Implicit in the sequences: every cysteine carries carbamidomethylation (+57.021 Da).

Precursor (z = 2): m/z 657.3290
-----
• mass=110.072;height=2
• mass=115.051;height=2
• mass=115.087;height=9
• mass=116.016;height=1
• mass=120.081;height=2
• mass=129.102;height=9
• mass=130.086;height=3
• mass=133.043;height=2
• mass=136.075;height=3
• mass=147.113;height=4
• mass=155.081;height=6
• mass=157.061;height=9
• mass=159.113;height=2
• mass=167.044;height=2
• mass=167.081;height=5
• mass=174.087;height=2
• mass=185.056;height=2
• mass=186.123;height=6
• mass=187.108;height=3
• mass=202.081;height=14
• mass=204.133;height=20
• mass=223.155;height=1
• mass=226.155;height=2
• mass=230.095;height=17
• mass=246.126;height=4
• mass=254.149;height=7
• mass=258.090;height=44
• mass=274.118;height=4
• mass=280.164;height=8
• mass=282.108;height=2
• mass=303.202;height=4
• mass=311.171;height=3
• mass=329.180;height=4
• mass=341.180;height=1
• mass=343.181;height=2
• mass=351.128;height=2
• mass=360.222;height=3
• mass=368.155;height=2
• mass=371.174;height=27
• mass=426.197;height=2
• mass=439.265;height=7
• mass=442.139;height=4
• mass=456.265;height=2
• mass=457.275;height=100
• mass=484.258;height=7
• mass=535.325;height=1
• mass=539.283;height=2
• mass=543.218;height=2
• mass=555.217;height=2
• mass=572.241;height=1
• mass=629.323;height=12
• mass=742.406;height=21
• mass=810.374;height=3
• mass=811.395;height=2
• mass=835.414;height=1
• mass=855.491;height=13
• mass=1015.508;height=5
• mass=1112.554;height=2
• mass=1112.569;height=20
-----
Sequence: SNPCLIGDPGVGK (prob. 99%)
Modified residues: only the fixed ones; Matched intensity: 82%; Bond coverage: 10 of 12; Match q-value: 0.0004; From protein: Chaperone ATPase (DASC09_013090, A0AAV5QGY0); Residues: 207-219
Identified fragments: 147.113 -> y1 | 204.133 -> y2 | 303.202 -> y3 | 360.222 -> y4 | 457.275 -> y5 | 629.323 -> y7 | 742.406 -> y8 | 855.491 -> y9 | 1015.508 -> y10 | 1112.569 -> y11 | 202.081 -> b2 | 572.241 -> b5 | 129.102 -> y1-H2O | 130.086 -> y1-NH3 | 186.123 -> y2-H2O | 187.108 -> y2-NH3 | 185.056 -> b2-NH3 | 282.108 -> b3-NH3 | 442.139 -> b4-NH3 | 555.217 -> b5-NH3 | 174.087 -> a2 | 155.081 -> PG internal | 230.095 -> PC-CO internal | 246.126 -> CL-CO internal | 254.149 -> PGV internal | 258.090 -> PC internal | 274.118 -> CL internal | 311.171 -> PGVG internal | 371.174 -> PCL internal | 484.258 -> PCLI internal | 133.043 -> imm(C(cam))

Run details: Species sampled: Saccharomycopsis capsularis. The sample: strain: CBS7262; material: cells; treatment: sporulation conditions; medium: YM agar; time: 24 days at 25°C. Digestion enzyme: trypsin. These spectra were measured on Q Exactive. Note that fragments of known charge are reported as if singly charged.